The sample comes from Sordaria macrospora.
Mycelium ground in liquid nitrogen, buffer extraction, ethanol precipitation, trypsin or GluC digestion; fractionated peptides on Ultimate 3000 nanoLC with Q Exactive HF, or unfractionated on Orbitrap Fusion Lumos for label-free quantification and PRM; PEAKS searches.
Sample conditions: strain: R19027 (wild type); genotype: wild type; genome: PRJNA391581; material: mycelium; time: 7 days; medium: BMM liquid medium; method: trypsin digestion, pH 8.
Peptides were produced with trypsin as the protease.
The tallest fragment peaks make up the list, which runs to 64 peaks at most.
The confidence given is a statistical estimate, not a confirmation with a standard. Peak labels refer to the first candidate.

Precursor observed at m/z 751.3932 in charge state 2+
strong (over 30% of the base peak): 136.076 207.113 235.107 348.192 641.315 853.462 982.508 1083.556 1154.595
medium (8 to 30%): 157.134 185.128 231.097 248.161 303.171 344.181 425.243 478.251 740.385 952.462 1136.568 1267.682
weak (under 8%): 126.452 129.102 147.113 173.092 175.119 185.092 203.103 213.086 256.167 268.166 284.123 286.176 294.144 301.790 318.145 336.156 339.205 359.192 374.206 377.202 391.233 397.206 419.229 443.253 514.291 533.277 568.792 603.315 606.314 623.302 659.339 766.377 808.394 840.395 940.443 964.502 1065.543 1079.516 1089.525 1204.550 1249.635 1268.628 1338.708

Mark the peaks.
147.113 = y1 +K; 248.161 = y2 +T; 377.202 = y3 +E; 478.251 = y4 +T; 641.315 = y5 +Y; 740.385 = y6 +V; 853.462 = y7 +L; 982.508 = y8 +E; 1083.556 = y9 +T; 1154.595 = y10 +A; 1267.682 = y11 +L; 1338.708 = y12 +A; 235.107 = b2 +YA; 348.192 = b3 +L; 419.229 = b4 +A; 129.102 = y1-H2O; 359.192 = y3-H2O; 623.302 = y5-H2O; 964.502 = y8-H2O; 1065.543 = y9-H2O; 533.277 = y9-H2O 2+; 568.792 = y10-H2O 2+; 207.113 = a2; 391.233 = a4; 157.134 = internal AL-CO; 173.092 = internal AT; 185.128 = internal AL; 203.103 = internal TE-CO; 213.086 = internal TE-H2O; 231.097 = internal TE; 256.167 = internal ALA; 268.166 = internal LAT-H2O; 286.176 = internal LAT; 344.181 = internal TEL; 443.253 = internal TELV; 136.076 = Imm-Y

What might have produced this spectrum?
YALATELVYTETK - 99%

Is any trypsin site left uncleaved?
There are none.

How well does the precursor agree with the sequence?
The computed m/z is 751.3929; the error is therefore +0.4 ppm.